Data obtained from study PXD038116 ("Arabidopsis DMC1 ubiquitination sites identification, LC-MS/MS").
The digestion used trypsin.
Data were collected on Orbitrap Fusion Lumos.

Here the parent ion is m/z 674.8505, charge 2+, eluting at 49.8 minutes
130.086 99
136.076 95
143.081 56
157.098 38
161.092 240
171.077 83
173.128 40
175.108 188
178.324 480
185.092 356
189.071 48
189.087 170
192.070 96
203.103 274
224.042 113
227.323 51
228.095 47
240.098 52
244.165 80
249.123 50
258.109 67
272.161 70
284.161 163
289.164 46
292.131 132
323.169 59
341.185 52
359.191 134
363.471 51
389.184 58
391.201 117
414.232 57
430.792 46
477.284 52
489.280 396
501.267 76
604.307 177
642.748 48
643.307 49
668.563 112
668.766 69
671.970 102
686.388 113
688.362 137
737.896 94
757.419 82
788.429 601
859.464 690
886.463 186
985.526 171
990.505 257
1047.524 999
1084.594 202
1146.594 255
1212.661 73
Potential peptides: {"TTVGMALADSLNR": "almost certain, 99%"}
Elemental formula: C55H97N17O20S | Calculated mass: 1347.6816 Da | Mass error: +3.6 ppm | Bonds covered: 8 of 12 | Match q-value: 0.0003 | Stretches of unproven order: L7-A8, S10-L11, N12-R13
Marked peaks: {"289.164": "y2", "489.280": "y4", "604.307": "y5", "788.429": "y7", "859.464": "y8", "990.505": "y9", "1047.524": "y10", "1146.594": "y11", "203.103": "b2", "359.191": "b4", "185.092": "b2-H2O", "284.161": "b3-H2O", "341.185": "b4-H2O", "175.108": "a2", "157.098": "int. VG", "189.071": "int. GM", "389.184": "int. TVGM"}
Further peaks fit a co-eluting peptide: TSSTGLVYQVVEAGKGEAPK (3+, m/z 674.36): b2 189.087, y2 244.165, y5 501.267, y7 686.388, y8 757.419, y9 886.463, y10 985.526, y11 1084.594, y12 1212.661